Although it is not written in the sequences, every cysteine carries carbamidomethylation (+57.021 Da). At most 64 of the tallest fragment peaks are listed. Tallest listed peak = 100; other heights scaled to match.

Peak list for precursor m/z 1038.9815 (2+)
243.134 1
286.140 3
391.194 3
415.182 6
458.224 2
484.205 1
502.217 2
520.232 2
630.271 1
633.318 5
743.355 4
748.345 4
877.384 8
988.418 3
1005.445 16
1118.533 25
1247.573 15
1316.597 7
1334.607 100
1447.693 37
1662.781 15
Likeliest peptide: (carb)-ELESQISELQEDLESER (confidence 0.80) or anything else (confidence 0.20)
Measured neutral mass: 2075.948 Da
Peak identities:
m/z 391.194: y3
m/z 520.232: y4
m/z 633.318: y5
m/z 748.345: y6
m/z 877.384: y7
m/z 1005.445: y8
m/z 1118.533: y9
m/z 1247.573: y10
m/z 1334.607: y11
m/z 1447.693: y12
m/z 1662.781: y14
m/z 286.140: b2
m/z 415.182: b3
m/z 502.217: b4
m/z 630.271: b5
m/z 743.355: b6
m/z 988.418: y8-NH3
m/z 1316.597: y11-H2O
m/z 484.205: b4-H2O
m/z 243.134: internal LE
m/z 458.224: internal LESQ

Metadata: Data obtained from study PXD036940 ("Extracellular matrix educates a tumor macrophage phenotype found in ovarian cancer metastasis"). Sample organism: Homo sapiens. The sample: clinical group: ovarian cancer metastasis; extract: ECM enrichment, urea solubilization, trypsin digest. The peptides come from proteins digested with trypsin. Instrument for these spectra: Q Exactive.